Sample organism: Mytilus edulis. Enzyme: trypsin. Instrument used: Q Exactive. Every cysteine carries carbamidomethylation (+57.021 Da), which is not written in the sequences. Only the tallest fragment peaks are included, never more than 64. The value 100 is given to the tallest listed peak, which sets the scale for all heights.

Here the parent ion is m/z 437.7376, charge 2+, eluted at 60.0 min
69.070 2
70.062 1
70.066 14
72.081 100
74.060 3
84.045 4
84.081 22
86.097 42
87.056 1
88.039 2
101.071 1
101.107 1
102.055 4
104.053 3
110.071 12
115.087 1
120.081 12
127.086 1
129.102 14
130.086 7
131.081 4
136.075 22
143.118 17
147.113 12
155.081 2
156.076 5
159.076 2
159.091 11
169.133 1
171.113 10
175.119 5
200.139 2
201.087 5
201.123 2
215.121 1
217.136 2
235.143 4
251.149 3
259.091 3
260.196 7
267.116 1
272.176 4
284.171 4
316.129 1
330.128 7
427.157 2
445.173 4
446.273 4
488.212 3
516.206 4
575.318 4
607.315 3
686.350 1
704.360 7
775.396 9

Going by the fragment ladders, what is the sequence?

Precursor neutral mass is 873.461 Da (m/z 437.7376, charge state 2+).

y series | from C-terminus | start H2O + H+ (19.018):
y1 147.113: +128.095 = K
y2 260.196: +113.083 = L/I
y3 446.273: +186.077 = W
y4 575.318: +129.045 = E
y5 704.360: +129.042 = E
y6 775.396: +71.036 = A
MH+ minus the last y ion: 99.07 = V

Spectrum assigned to VAEEWIK (calc. 873.460 Da). The masses do not tell L from I, so that choice is not read from the ladders.

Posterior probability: 99%
Peak assignments: 147.113 -> y(1); 260.196 -> y(2); 446.273 -> y(3); 575.318 -> y(4); 704.360 -> y(5); 775.396 -> y(6); 171.113 -> b(2); 129.102 -> y(1)-H2O; 130.086 -> y(1)-NH3; 686.350 -> y(5)-H2O; 143.118 -> a(2); 201.087 -> int AE; 259.091 -> int EE; 316.129 -> int EW; 330.128 -> int AEE; 427.157 -> int EEW-H2O; 445.173 -> int EEW; 516.206 -> int AEEW; 72.081 -> imm(V); 84.045 -> imm(E-H2O); 84.081 -> imm(K-NH3); 86.097 -> imm(L/I); 101.107 -> imm(K); 102.055 -> imm(E); 159.091 -> imm(W)